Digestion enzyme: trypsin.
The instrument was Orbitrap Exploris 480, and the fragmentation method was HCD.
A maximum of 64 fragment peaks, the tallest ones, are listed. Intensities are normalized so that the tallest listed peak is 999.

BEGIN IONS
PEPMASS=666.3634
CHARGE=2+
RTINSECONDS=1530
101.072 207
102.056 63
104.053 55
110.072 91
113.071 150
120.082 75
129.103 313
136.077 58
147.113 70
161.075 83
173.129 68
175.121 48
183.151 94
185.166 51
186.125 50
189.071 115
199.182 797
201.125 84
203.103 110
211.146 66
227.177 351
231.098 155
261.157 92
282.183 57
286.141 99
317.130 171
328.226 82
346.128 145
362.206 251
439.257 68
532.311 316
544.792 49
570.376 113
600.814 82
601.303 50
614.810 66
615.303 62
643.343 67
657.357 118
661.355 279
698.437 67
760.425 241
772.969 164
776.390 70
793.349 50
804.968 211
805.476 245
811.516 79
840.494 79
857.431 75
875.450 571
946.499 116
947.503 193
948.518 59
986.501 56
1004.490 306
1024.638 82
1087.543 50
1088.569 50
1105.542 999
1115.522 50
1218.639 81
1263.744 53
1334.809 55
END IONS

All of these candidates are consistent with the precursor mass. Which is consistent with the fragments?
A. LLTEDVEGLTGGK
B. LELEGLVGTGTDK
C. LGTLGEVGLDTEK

Choice A (LLTEDVEGLTGGK).

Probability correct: 99%
Fragment annotation: 102.056 immonium E | 129.103 y1-H2O | 147.113 y1 | 186.125 y2-H2O | 199.182 a2 | 203.103 internal-TE-CO | 227.177 b2 | 231.098 internal-TE | 261.157 y3 | 286.141 internal-VEG | 328.226 b3 | 346.128 internal-TED | 362.206 y4 | 439.257 b4-H2O | 532.311 y6 | 600.814 y12-H2O^2 | 601.303 y12-NH3^2 | 643.343 y7-H2O | 657.357 precursor-H2O^2 | 661.355 y7 | 760.425 y8 | 857.431 b8 | 875.450 y9 | 1004.490 y10 | 1087.543 y11-H2O | 1105.542 y11 | 1218.639 y12
Probable second peptide in the scan: GMQAPLAGM[Oxidation]VNVLQGPIRK, charge 3, m/z 666.04; its peaks: 189.071 b2 | 317.130 b3 | 570.376 y5 | 698.437 y6 | 811.516 y7 | 1024.638 y9